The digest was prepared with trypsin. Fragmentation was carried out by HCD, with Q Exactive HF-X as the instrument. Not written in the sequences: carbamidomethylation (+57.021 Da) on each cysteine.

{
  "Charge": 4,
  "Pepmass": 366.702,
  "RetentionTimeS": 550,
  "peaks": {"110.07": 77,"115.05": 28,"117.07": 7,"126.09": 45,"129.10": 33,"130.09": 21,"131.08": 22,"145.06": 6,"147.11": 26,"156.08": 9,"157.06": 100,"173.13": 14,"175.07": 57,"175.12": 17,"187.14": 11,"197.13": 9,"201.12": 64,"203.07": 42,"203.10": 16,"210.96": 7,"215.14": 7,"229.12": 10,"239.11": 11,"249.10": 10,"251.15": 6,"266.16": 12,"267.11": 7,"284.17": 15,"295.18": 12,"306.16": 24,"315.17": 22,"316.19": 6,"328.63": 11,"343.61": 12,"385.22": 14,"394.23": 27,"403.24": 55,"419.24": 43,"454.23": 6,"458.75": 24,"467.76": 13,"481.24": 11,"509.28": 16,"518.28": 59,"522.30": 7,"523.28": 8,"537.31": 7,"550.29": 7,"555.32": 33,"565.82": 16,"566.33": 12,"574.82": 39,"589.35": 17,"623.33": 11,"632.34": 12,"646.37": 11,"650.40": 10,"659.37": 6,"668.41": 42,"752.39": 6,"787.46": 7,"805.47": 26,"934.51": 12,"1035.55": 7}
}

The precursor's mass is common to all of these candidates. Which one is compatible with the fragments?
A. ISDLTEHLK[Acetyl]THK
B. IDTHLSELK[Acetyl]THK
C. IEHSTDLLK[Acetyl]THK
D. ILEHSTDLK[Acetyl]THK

A fits best.

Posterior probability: 0.99
Annotation:
- 110.07: H immonium
- 201.12: b2
- 518.28: y8^2
- 175.07: internal-SD-CO
- 403.24: y6^2
- 126.09: K(ac)-NH3 immonium
- 203.07: internal-SD
- 668.41: y5
- 574.82: y9^2
- 129.10: y1-H2O
- 555.32: y4
- 394.23: y6-H2O^2
- 147.11: y1
- 805.47: y6
- 458.75: y7-H2O^2
- 130.09: y1-NH3
- 565.82: y9-H2O^2
- 509.28: y8-H2O^2
- 284.17: y2
- 385.22: y3
- 173.13: a2
- 467.76: y7^2
- 266.16: y2-H2O
- 934.51: y7
- 632.34: y10^2
- 239.11: internal-TH
- 623.33: y10-H2O^2
- 187.14: internal-LT-CO
- 481.24: internal-LTEH
- 249.10: internal-EH-H2O
- 229.12: internal-DL
- 650.40: y5-H2O
- 197.13: internal-LT-H2O
- 537.31: y4-H2O
- 267.11: internal-EH
- 1035.55: y8
- 787.46: y6-H2O
- 522.30: internal-HLK[Acetyl]T
- 215.14: internal-LT
- 251.15: internal-HL